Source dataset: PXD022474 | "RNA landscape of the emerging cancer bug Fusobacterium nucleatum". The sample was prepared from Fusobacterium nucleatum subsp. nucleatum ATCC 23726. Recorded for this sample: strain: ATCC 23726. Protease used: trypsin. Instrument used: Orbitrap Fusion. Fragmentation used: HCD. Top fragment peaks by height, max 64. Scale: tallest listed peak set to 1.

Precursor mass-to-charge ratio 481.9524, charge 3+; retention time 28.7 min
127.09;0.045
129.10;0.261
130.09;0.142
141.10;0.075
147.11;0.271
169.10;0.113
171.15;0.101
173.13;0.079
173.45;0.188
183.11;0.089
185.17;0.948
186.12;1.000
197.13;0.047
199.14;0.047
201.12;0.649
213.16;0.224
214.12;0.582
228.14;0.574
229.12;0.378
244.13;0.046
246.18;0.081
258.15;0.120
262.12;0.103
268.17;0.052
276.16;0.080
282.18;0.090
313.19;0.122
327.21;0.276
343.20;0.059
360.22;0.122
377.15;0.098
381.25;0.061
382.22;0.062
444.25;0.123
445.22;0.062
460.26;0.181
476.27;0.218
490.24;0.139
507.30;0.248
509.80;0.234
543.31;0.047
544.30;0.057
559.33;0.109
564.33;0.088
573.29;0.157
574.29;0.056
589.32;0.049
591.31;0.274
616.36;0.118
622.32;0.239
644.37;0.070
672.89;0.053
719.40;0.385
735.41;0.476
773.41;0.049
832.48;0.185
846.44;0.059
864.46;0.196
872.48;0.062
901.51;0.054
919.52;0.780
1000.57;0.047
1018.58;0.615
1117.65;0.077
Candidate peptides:
1. VLNVVSIKDSLEK	very strong, 99%
Chemical formula: C64H114N16O21 | Explained intensity: 73% | Backbone bonds with an ion: 11 of 12 | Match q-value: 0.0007 | Species: Fusobacterium nucleatum | Order not shown by the fragments: S10-L11
Peaks accounted for: 186.12 = int(NV-CO), 185.17 = a2, 919.52 = y8, 201.12 = int(SI), 1018.58 = y9, 214.12 = int(NV), 228.14 = int(LN), 719.40 = y6, 327.21 = b3, 591.31 = y5, 147.11 = y1, 129.10 = y1-H2O, 509.80 = y9 2+, 213.16 = b2, 476.27 = y4, 832.48 = y7, 460.26 = y8 2+, 573.29 = y5-H2O, 130.09 = y1-NH3, 444.25 = int(SIKD), 313.19 = int(NVV), 258.15 = y2-H2O, 616.36 = y11 2+, 559.33 = y10 2+, 171.15 = int(VV-CO), 183.11 = int(SI-H2O), 276.16 = y2, 173.13 = int(SI-CO), 1117.65 = y10, 901.51 = y8-H2O, 672.89 = y12 2+, 199.14 = int(VV), 1000.57 = y9-H2O, 244.13 = int(KD)